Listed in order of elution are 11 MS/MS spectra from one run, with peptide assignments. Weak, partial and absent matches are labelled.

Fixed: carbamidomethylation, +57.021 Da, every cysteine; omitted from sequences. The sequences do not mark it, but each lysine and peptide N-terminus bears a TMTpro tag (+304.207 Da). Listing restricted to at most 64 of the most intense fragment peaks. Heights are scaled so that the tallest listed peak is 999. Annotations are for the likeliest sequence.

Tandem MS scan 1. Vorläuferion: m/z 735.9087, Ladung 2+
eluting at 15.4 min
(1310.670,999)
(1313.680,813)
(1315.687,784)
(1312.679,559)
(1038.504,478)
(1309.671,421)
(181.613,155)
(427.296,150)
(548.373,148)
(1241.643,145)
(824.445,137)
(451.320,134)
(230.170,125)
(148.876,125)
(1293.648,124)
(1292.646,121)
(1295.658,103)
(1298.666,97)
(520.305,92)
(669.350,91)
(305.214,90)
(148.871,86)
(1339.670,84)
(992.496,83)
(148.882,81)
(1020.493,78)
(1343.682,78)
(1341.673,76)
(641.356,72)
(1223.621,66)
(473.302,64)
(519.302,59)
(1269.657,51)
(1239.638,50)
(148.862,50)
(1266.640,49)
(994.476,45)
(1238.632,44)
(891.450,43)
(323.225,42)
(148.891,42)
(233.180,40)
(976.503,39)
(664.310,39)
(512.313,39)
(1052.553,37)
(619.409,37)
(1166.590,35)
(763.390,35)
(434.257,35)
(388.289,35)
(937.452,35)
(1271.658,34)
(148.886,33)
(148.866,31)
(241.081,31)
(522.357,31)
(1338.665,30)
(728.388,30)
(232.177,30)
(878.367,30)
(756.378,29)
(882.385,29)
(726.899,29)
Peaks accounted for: 451.320 is y1, 1052.553 is y6, 669.350 is b3, 756.378 is b4, 1020.493 is b6, 641.356 is a3, 728.388 is a4, 992.496 is a6, 726.899 is precursor-H2O^2, 305.214 is intact tag
Top candidate: NVESYTK and a sodium ion in place of a proton (+21.982 Da), position not fixed by the fragments - 30%
Neutral mass: 1469.803 Da

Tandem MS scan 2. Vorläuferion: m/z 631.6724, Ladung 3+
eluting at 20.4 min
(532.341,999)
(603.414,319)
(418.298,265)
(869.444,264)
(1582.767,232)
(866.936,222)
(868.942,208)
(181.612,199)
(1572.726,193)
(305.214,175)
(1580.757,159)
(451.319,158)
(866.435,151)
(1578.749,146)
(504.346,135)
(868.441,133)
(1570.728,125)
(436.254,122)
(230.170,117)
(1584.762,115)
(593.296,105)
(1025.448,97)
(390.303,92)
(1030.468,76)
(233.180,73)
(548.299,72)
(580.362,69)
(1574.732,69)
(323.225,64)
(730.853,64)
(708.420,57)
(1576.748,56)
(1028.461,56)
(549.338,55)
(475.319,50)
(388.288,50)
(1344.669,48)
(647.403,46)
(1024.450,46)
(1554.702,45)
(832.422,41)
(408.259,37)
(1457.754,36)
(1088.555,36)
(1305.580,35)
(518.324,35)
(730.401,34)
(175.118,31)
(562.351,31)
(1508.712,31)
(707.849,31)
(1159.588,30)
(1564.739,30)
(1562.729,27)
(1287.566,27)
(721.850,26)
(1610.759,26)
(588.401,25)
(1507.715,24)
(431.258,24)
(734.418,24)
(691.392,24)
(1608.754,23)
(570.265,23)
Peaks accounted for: 451.319 is y1, 580.362 is y2, 708.420 is y3, 1088.555 is y7, 1159.588 is y8, 1344.669 is y10, 1457.754 is y11, 436.254 is b1, 549.338 is b2, 734.418 is b4, 562.351 is y2-H2O, 691.392 is y3-NH3, 408.259 is a1, 305.214 is intact tag
Top candidate: MIGQATAADQEK with a sodium ion in place of a proton (+21.982 Da) (unlocalised) - 40%
Neutral mass: 1891.995 Da

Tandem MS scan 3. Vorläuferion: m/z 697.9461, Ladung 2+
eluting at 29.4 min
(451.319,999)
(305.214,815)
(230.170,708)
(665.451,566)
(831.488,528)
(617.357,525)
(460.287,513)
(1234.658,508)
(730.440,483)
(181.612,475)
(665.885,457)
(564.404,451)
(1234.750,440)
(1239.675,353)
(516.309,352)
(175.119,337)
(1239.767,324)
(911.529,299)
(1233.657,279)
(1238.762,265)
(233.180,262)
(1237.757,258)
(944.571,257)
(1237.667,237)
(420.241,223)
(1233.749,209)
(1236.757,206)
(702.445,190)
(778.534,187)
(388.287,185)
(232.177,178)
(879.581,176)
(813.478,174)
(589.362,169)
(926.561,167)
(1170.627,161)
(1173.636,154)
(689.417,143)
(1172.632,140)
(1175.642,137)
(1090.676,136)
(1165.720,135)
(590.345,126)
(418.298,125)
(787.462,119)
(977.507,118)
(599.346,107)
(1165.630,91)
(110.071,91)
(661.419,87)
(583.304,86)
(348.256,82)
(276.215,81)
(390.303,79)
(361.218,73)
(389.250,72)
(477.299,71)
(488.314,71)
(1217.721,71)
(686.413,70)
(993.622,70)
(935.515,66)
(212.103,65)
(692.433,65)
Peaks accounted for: 451.319 is y1, 564.404 is y2, 665.451 is y3, 778.534 is y4, 879.581 is y5, 993.622 is y6, 516.309 is b2, 617.357 is b3, 730.440 is b4, 831.488 is b5, 944.571 is b6, 599.346 is b3-H2O, 813.478 is b5-H2O, 926.561 is b6-H2O, 488.314 is a2, 589.362 is a3, 702.445 is a4, 305.214 is intact tag
Top candidate: PNTLTLK - 99%
Calculated mass: 1393.8790 Da
Error: -1.0 ppm
Matched intensity: 40%
Taxon: Homo sapiens
Neutral mass: 1393.878 Da
Order taken from the database: none

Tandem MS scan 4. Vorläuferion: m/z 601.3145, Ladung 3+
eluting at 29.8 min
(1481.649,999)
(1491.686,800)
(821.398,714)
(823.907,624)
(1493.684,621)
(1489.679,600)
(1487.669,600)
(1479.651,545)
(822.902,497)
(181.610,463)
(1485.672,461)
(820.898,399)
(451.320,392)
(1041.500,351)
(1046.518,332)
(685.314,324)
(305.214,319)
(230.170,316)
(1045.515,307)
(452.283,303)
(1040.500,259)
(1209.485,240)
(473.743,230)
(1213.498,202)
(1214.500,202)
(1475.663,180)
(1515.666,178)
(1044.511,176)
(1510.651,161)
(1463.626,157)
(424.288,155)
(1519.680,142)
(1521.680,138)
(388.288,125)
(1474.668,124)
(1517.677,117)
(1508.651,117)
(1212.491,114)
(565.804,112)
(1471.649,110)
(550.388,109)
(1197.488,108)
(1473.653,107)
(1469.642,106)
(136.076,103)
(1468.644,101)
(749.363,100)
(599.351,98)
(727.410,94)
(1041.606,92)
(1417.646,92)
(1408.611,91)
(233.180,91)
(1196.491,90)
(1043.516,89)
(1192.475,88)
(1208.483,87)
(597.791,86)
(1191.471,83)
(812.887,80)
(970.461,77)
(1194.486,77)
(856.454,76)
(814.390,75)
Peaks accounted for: 451.320 is y1, 473.743 is y5^2, 452.283 is b1, 599.351 is b2, 727.410 is b3, 856.454 is b4, 424.288 is a1, 305.214 is intact tag
Top candidate: FFQEENTEK, carrying a sodium ion in place of a proton (+21.982 Da) at an undetermined site - 40%
Neutral mass: 1800.922 Da

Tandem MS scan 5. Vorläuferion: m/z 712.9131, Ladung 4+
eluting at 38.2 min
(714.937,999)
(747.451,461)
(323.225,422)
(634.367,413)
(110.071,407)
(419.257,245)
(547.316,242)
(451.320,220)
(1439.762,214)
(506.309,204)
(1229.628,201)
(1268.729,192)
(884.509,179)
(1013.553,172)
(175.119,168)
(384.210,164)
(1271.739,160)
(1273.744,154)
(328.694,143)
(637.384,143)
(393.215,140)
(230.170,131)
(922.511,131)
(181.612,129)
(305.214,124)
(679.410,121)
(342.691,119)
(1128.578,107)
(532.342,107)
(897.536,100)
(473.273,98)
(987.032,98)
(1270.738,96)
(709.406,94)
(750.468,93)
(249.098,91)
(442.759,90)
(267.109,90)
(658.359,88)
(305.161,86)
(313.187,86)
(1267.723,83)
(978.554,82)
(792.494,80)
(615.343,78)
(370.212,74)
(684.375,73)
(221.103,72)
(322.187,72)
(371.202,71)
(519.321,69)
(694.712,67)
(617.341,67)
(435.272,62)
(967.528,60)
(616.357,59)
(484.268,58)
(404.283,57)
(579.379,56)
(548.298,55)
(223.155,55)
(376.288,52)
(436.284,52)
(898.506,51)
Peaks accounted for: 451.320 is y1, 579.379 is y2, 419.257 is b1, 532.342 is b2, 922.511 is b6, 616.357 is b3-NH3, 305.214 is intact tag
Top candidate: NITTTSQKNSAPFNRQK via the M+1 peak - 90%
Calculated mass: 2846.6184 Da
Matched intensity: 10%
Taxon: Homo sapiens
Neutral mass: 2847.623 Da (M+1 peak)
Order taken from the database: T3-S6, Q7-R15

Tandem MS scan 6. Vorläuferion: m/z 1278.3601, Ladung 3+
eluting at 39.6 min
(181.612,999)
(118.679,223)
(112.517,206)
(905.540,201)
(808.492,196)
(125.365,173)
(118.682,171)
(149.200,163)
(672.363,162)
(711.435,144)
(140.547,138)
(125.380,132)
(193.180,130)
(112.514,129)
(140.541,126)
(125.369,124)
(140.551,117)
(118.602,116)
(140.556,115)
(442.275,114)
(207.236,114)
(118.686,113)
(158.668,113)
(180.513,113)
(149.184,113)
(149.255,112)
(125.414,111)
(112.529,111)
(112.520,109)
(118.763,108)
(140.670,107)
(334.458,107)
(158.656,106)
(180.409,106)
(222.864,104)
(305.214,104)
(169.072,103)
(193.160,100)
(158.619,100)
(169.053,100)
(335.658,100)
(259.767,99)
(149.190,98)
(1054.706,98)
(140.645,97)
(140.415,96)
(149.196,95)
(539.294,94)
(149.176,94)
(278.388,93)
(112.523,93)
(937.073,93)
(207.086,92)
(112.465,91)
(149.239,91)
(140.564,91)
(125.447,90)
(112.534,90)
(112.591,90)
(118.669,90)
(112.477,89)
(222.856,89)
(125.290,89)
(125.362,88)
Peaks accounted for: 711.435 is y3, 808.492 is y4, 905.540 is y5, 442.275 is b1, 672.363 is b3, 305.214 is intact tag
Top candidate: HTEAPLYVVDKPVPEESEGPGSPPPYK via the M+1 peak - 60%
Neutral mass: 3832.058 Da (M+1 peak)

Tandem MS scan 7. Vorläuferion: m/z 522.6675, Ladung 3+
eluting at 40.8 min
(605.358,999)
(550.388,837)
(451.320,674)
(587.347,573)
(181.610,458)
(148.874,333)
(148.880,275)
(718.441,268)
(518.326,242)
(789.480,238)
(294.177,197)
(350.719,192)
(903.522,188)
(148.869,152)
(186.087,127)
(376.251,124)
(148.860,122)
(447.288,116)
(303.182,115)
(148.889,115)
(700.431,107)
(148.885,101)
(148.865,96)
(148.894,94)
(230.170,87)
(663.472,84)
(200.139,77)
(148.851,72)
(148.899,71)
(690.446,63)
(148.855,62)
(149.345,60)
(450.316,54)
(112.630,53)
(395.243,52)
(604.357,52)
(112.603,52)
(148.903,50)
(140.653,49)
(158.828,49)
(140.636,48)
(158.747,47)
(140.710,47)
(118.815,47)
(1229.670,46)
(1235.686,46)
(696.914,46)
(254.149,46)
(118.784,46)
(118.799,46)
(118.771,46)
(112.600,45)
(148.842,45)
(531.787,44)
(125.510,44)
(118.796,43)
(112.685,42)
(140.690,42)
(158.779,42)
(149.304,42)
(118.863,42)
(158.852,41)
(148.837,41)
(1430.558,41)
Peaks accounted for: 451.320 is y1, 550.388 is y2, 663.472 is y3, 376.251 is b1, 447.288 is b2, 518.326 is b3, 605.358 is b4, 718.441 is b5, 789.480 is b6, 903.522 is b7, 587.347 is b4-H2O, 700.431 is b5-H2O, 690.446 is a5, 186.087 is AN internal
Top candidate: AAASIANIVK - 99%
Calculated mass: 1564.9798 Da
Error: +0.6 ppm
Matched intensity: 53%
Taxon: Homo sapiens
Neutral mass: 1564.981 Da
Peptide ends: one end was not made by the enzyme
Order taken from the database: none

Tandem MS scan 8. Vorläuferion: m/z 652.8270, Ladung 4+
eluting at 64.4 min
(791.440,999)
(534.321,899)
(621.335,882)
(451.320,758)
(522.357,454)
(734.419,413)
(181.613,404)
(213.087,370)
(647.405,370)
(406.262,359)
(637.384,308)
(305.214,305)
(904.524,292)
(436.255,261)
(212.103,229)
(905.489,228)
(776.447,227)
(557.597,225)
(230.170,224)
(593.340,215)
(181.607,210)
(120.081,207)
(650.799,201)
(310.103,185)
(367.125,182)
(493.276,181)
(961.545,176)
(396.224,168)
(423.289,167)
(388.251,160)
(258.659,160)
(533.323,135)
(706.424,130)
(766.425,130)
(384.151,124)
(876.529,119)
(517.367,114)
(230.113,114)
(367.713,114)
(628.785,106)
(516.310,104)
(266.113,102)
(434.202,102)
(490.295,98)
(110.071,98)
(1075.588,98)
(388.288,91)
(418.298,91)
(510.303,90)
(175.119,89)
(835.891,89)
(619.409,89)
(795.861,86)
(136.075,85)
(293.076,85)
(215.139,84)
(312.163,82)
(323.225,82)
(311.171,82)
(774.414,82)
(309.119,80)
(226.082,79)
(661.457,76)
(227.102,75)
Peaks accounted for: 451.320 is y1, 522.357 is y2, 637.384 is y3, 766.425 is y4, 795.861 is y11^2, 406.262 is b1, 534.321 is b2, 647.405 is b3, 776.447 is b4, 905.489 is b5, 516.310 is b2-H2O, 619.409 is a3, 305.214 is intact tag
Top candidate: TQLEELEDELQATEDAK with a potassium ion in place of a proton (+37.956 Da); the site is not settled - 90%
Neutral mass: 2607.279 Da

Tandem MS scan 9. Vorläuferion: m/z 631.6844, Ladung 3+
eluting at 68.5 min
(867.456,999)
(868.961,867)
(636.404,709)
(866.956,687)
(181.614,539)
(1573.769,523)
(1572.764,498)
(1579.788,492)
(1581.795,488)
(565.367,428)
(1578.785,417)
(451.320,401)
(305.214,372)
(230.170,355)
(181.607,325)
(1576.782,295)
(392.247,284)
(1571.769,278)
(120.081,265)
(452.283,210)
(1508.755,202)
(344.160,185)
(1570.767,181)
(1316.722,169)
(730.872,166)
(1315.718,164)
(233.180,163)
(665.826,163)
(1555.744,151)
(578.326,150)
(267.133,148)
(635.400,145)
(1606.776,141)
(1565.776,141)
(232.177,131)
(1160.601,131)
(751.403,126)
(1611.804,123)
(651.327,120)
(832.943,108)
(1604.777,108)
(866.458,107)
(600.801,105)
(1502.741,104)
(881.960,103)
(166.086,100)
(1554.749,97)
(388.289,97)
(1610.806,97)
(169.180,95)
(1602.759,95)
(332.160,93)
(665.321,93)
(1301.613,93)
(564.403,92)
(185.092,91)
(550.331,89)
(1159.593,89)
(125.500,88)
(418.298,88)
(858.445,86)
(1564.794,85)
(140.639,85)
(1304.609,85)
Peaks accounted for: 451.320 is y1, 564.403 is y2, 1315.718 is y8, 751.403 is y9^2, 392.247 is b1, 578.326 is b2, 550.331 is a2, 120.081 is Imm-F, 305.214 is intact tag, 1316.722 is y8 iso1
Top candidate: SWPFNLEEIK with a sodium ion in place of a proton (+21.982 Da) (unlocalised) - 30%
Neutral mass: 1892.031 Da

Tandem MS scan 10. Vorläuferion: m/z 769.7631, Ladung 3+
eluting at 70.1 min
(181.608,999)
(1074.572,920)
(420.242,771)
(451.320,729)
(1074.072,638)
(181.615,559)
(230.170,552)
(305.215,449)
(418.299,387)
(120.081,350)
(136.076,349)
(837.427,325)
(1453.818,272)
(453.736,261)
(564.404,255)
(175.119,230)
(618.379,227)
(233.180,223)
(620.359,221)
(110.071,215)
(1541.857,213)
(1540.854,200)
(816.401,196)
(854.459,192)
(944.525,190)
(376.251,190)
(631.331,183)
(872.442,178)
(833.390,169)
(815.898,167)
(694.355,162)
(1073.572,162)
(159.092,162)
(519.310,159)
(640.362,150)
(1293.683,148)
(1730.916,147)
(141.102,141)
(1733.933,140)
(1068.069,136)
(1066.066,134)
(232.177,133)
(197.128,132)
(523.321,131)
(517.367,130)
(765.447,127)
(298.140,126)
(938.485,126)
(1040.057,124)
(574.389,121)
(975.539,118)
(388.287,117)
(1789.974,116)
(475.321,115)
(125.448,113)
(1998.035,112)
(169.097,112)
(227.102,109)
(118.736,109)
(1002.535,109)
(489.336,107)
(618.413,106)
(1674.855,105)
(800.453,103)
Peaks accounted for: 451.320 is y1, 564.404 is y2, 1453.818 is y10, 1540.854 is y11, 944.525 is y14^2, 420.242 is b1, 519.310 is b2, 620.359 is b3, 854.459 is b5, 120.081 is Imm-F, 305.215 is intact tag, 1541.857 is y11 iso1
Top candidate: DVTFSPATIENELIK with a sodium ion in place of a proton (+21.982 Da) (unlocalised) - 90%
Taxon: Homo sapiens
Neutral mass: 2306.267 Da

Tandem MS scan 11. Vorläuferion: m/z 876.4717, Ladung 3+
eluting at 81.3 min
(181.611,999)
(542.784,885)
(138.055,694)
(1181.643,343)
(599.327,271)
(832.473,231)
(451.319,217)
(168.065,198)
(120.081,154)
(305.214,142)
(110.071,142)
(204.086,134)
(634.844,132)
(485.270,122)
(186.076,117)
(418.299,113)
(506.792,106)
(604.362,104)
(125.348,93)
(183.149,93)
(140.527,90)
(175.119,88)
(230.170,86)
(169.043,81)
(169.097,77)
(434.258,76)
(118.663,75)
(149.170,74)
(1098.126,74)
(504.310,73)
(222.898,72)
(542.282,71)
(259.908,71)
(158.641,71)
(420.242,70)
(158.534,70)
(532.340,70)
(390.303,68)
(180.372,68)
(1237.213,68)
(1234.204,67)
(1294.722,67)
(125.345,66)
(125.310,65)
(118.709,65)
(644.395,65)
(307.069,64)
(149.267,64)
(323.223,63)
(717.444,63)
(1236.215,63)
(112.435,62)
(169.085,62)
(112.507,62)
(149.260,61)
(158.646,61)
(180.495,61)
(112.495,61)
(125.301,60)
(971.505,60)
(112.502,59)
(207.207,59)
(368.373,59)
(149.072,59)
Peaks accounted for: 175.119 is y1, 420.242 is b1, 604.362 is b3, 717.444 is b4, 832.473 is b5, 485.270 is b6^2, 542.784 is b7^2, 599.327 is b8^2, 634.844 is b9^2, 971.505 is y8-CH4SO, 1181.643 is y10-CH4SO, 1294.722 is y11-CH4SO, 110.071 is Imm-H, 305.214 is intact tag
Top candidate: DALLDHDLALPLCLLM[Oxidation]AQQR via the M+1 peak - 75%
Neutral mass: 2626.393 Da (M+1 peak)

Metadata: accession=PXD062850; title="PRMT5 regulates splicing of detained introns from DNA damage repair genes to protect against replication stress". Species: Homo sapiens. The study asks why Merkel cell carcinoma cells are sensitive to PRMT5 inhibition. Cells were treated with a PRMT5 inhibitor for 4, 8 or 12 days and profiled by multiplexed TMT proteomics, alongside CRISPR screening and transcriptome analysis of detained intron splicing. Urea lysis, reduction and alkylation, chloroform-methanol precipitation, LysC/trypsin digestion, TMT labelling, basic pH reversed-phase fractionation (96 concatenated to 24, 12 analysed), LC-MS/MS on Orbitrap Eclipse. Sample details: material: Merkel cell carcinoma cells. Cleavage enzyme: trypsin. Precursors were fragmented using HCD; instrument: Orbitrap Eclipse.